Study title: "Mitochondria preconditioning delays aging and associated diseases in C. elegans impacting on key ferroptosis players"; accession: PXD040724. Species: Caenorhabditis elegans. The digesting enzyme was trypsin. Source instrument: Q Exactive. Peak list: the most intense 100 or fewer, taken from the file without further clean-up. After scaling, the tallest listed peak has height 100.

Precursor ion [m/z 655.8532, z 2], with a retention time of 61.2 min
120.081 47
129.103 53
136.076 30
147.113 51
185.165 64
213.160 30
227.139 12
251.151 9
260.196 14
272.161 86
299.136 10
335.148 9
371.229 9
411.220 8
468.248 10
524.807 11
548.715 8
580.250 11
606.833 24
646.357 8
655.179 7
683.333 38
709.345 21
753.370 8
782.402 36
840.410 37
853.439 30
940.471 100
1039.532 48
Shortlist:
1) SAIVSAVSQGYTK	near certain, 99%
Theoretical neutral mass: 1309.6878 Da
Error: +3.1 ppm
Intensity explained: 71%
Backbone bonds with an ion: 8 of 12
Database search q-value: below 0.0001
From protein: Cytidine deaminase (cdd-2, Q20628)
Residues: 66-78
Species: Caenorhabditis elegans
Measured neutral mass: 1309.692 Da
Peak labels: 940.471 is y9+, 272.161 is b3+, 185.165 is int. IV-CO, 129.103 is y1-H2O+, 147.113 is y1+, 1039.532 is y10+, 683.333 is y6+, 782.402 is y7+, 853.439 is y8+, 213.160 is int. IV, 136.076 is imm. Y, 468.248 is y4+, 371.229 is b4+, 411.220 is y3+